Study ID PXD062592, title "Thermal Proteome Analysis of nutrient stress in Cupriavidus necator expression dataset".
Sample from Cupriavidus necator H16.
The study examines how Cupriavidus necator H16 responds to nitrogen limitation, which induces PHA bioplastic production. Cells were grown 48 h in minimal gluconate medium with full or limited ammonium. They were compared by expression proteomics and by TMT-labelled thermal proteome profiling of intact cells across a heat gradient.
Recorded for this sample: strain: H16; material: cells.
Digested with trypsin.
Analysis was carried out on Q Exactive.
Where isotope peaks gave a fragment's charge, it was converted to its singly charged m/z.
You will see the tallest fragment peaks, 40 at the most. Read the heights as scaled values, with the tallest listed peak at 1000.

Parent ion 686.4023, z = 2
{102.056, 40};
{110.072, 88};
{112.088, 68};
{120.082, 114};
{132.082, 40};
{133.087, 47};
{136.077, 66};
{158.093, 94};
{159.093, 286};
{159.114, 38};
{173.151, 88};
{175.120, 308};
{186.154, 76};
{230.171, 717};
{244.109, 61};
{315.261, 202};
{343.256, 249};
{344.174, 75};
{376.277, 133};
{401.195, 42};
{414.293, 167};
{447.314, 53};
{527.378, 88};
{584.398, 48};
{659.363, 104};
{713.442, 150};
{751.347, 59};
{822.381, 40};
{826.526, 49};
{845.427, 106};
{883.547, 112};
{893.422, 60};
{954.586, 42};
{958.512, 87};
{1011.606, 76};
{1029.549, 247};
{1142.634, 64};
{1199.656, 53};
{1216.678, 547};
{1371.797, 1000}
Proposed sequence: [TMT6plex]-IALGELGAGWR
Confidence in the match: 55%
Lower-ranked matches: [TMT6plex]-LALGELGAGWR (40%)
These differ only by I and L, which have the same mass.
Neutral mass: 1370.790 Da
Fragment assignments, taking the likeliest candidate: y1+ 175.120, y6+ 659.363, y8+ 845.427, y9+ 958.512, y10+ 1029.549, b1+ 343.256, b2+ 414.293, b3+ 527.378, b4+ 584.398, b5+ 713.442, b6+ 826.526, b7+ 883.547, b8+ 954.586, b9+ 1011.606, y1-NH3+ 158.093, y2-NH3+ 344.174, y3-NH3+ 401.195, a1+ 315.261, precursor+ 1371.797, int. GW 244.109, imm E 102.056, imm R-NH3 112.088, imm W 159.093, cleaved tag 230.171